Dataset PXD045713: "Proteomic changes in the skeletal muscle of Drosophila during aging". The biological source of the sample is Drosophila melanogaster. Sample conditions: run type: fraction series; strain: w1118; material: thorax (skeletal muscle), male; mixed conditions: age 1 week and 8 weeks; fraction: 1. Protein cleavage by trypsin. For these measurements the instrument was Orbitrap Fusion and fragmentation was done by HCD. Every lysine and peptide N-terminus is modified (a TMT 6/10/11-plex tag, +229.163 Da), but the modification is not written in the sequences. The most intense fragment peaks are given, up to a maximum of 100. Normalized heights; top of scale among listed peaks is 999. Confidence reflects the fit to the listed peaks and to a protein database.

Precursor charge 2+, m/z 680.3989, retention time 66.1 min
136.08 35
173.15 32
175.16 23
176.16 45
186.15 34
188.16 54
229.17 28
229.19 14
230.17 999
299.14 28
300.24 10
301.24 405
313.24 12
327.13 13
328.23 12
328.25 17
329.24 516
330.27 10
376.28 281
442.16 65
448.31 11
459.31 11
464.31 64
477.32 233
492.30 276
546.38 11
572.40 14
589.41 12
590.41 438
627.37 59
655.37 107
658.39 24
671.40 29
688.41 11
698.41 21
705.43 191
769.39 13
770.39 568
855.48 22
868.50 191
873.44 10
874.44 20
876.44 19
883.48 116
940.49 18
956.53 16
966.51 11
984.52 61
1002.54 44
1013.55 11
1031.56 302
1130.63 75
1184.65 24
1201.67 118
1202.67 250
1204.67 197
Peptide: VYYDLTK
How sure: 0.99
Calculated mass: 1358.7851 Da
Mass error: -1.4 ppm
Share of listed intensity explained: 81%
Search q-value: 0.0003
Source protein: 2-oxoglutarate dehydrogenase, mitochondrial (Ogdh1, A8JNU6)
Stretches of unproven order: none
Peaks accounted for: 136.08: imm Y, 230.17: intact tag, 299.14: int YY-CO, 301.24: a1, 327.13: int YY, 329.24: b1, 376.28: y1, 442.16: int YYD, 459.31: y2-H2O, 464.31: a2, 477.32: y2, 492.30: b2, 572.40: y3-H2O, 590.41: y3, 627.37: a3, 655.37: b3, 671.40: precursor-H2O^2, 688.41: y4-NH3, 705.43: y4, 770.39: b4, 855.48: a5, 868.50: y5, 883.48: b5, 956.53: a6, 966.51: b6-H2O, 984.52: b6, 1013.55: y6-H2O, 1031.56: y6